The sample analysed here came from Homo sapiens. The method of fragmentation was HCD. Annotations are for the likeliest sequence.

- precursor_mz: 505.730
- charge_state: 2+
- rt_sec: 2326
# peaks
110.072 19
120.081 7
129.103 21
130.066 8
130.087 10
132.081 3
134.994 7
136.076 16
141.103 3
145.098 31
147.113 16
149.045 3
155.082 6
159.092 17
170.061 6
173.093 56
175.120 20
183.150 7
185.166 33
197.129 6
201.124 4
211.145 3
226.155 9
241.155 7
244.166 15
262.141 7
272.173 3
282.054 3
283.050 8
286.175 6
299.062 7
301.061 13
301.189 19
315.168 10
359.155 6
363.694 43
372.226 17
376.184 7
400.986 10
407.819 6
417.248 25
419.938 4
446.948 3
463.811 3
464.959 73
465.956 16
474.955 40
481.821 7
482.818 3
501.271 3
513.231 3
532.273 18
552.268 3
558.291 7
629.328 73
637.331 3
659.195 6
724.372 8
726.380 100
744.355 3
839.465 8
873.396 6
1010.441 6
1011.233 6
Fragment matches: y1 147.113, y2 244.166, y3 301.189, y4 372.226, y5 501.271, y6 558.291, y7 629.328, y7 2+ 315.168, y8 744.355, y9 873.396, y1-H2O 129.103, y1-NH3 130.087, y2-H2O 226.155, H immonium 110.072
Peptide call: HEDAGEAGPK (confident, 99%)
Mods: none | Elemental formula: C41H63N13O17 | Intensity explained: 25% | Backbone bonds with an ion: 9 of 9 | Species: Homo sapiens | Stretches of unproven order: none